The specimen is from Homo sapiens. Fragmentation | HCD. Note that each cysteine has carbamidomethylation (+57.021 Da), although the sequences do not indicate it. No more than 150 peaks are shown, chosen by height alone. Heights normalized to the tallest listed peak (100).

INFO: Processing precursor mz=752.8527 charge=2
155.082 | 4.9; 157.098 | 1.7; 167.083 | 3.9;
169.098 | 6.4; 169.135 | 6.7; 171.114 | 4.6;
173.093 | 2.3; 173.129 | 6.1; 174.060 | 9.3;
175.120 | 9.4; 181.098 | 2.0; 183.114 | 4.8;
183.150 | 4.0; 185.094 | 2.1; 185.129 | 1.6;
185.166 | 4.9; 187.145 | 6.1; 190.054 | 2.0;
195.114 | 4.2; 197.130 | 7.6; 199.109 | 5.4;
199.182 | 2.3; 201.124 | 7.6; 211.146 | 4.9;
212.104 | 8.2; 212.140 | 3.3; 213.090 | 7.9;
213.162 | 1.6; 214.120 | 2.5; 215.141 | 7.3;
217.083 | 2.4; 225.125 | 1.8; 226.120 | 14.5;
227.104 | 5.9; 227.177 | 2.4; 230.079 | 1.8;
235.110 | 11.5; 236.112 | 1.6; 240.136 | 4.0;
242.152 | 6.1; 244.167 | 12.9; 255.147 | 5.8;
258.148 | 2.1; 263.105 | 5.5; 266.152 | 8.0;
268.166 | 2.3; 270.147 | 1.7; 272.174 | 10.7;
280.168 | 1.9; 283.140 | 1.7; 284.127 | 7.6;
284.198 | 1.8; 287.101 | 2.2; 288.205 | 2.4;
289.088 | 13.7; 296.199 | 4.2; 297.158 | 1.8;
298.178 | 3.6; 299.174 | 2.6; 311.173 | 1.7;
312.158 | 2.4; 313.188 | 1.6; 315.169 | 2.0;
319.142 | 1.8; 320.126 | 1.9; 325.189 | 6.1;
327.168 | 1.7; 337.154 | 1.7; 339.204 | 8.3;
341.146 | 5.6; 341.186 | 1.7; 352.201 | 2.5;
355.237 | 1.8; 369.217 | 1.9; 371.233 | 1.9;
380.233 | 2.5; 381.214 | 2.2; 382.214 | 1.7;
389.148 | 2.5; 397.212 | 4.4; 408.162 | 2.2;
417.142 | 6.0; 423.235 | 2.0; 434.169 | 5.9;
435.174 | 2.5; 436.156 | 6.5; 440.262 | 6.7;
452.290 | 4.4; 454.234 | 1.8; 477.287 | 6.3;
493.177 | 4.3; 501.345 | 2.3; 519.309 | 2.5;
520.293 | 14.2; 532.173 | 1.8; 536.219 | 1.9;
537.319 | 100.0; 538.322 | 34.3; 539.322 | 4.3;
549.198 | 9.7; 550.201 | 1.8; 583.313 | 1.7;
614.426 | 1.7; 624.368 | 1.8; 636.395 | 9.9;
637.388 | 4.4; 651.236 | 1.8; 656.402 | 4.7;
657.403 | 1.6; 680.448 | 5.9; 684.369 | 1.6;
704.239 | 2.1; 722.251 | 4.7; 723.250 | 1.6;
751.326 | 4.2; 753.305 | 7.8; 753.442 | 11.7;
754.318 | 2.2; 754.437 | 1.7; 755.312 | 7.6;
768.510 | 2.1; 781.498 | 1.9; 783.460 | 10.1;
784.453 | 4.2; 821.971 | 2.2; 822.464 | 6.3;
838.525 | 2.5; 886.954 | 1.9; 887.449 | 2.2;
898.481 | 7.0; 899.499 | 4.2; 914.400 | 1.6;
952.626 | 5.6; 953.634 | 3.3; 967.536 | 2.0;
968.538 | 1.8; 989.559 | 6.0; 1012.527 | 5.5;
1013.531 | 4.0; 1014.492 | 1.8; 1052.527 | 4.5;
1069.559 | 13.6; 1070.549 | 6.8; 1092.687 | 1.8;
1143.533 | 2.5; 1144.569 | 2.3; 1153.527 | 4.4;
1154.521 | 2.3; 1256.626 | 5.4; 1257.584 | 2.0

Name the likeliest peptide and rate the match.
(ac)-MDFGNDFVPPAPR (99%)

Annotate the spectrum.
b1 174.06
y1 175.12
y2-NH3 255.15
int. PPA 266.15
y2 272.17
int. GND 287.10
b2 289.09
int. FGN 319.14
int. DFG 320.13
a3 408.16
y4-NH3 423.24
int. DFGN 434.17
int. DFGN M+1 435.17
b3 436.16
y4 440.26
b4 493.18
y5-NH3 520.29
y5 537.32
y5 M+1 538.32
y5 M+2 539.32
y6 636.40
b6-H2O 704.24
b6 722.25
b6 M+1 723.25
y7 783.46
y8 898.48
y9 1012.53
y9 M+1 1013.53
y10-NH3 1052.53
y10 1069.56

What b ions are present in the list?
b1, b2, b3, b4 and b6.

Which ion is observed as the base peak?
The peak at m/z 537.319 comes from y5, that is, the last 5 residues (PPAPR), charge 1+.

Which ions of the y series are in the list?
y1, y2, y4, y5, y6, y7, y8, y9 and y10.

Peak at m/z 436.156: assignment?
Identity of m/z 436.156: b3 - the first 3 residues (MDF), charge 1+.